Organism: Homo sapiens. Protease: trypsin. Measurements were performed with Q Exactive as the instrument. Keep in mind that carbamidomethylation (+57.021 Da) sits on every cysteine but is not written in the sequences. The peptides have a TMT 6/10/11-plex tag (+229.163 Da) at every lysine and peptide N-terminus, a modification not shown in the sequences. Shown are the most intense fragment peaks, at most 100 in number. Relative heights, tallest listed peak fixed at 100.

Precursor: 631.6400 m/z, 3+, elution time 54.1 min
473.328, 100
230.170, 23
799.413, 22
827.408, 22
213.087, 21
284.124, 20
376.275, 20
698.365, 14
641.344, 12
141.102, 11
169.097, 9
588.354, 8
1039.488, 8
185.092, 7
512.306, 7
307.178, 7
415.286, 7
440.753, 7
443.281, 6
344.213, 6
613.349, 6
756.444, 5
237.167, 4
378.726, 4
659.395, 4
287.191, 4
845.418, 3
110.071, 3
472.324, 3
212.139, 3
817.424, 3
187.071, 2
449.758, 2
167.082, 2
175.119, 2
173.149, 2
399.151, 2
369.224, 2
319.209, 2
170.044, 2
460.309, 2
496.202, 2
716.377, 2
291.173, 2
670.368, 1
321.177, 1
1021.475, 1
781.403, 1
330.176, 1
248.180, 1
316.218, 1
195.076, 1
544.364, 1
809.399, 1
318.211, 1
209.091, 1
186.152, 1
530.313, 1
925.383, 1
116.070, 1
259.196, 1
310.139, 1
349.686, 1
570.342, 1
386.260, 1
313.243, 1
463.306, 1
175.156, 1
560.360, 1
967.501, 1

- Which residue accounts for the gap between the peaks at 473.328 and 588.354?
  That is a gap of 115.026, so it matches aspartate (D) (residue mass 115.027).

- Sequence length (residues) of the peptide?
  Number of residues: 14.

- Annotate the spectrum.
  m/z 376.28: y_1 +K
m/z 473.33: y_2 +P
m/z 237.17: y_2^2
m/z 588.35: y_3 +D
m/z 659.40: y_4 +A
m/z 756.44: y_5 +P
m/z 378.73: y_5^2
m/z 287.19: b_1 +G
m/z 344.21: b_2 +G
m/z 443.28: b_3 +V
m/z 925.38: b_7
m/z 570.34: y_3-H2O
m/z 512.31: b_4-H3PO4
m/z 641.34: b_5-H3PO4
m/z 698.37: b_6-H3PO4
m/z 827.41: b_7-H3PO4
m/z 1039.49: b_9-H3PO4
m/z 259.20: a_1
m/z 316.22: a_2
m/z 415.29: a_3
m/z 141.10: internal PA-CO
m/z 169.10: internal PA
m/z 185.09: internal PD-CO
m/z 187.07: internal EG
m/z 213.09: internal PD
m/z 284.12: internal GEP
m/z 310.14: internal PDP
m/z 399.15: internal GEPD
m/z 496.20: internal PDPAD
m/z 230.17: tag ion

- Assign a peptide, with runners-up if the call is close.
  GGVS(+79.97)EGEPDPADPK (99%)

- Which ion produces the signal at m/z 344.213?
  m/z 344.213 = b_2; the first 2 residues (GG), charge 1+.